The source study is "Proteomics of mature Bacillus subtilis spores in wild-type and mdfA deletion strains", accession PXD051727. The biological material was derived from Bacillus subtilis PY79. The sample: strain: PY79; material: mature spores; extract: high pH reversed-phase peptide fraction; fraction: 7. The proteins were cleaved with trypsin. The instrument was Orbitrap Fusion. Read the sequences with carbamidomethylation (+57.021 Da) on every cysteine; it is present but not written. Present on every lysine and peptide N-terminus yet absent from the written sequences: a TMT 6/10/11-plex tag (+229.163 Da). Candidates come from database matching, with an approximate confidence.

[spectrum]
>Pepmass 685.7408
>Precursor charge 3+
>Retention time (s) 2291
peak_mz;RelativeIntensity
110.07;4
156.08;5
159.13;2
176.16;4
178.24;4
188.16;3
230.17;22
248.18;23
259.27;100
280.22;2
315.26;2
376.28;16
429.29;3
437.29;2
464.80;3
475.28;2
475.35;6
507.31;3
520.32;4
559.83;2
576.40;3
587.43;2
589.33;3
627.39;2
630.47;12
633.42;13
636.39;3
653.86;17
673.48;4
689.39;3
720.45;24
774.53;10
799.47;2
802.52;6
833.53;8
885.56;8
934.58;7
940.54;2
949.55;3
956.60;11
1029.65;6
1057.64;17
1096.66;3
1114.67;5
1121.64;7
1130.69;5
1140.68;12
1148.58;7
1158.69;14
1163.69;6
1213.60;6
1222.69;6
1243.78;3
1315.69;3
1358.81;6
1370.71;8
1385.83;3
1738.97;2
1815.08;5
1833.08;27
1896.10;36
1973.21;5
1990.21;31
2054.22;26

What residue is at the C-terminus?
The residue is lysine (K).

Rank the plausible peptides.
KNTM(ox)ATTLSGTVK
Conf.: 99%

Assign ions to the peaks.
y1: 376.28
y2: 475.35
y3: 576.40
y4: 633.42
y5: 720.45
y6: 833.53
y7: 934.58
b1: 587.43
b3: 802.52
b4: 949.55
b4++: 475.28
b6: 1121.64
b7: 1222.69
b4-CH4SO: 885.56
b5-CH4SO: 956.60
b6-CH4SO: 1057.64
b7-CH4SO: 1158.69
b9-CH4SO: 1358.81
a2: 673.48
a3: 774.53
intact tag: 230.17

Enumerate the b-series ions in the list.
b1, b3, b4, b6 and b7.

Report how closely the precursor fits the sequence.
A theoretical m/z of 685.7411 puts the error at -0.4 ppm.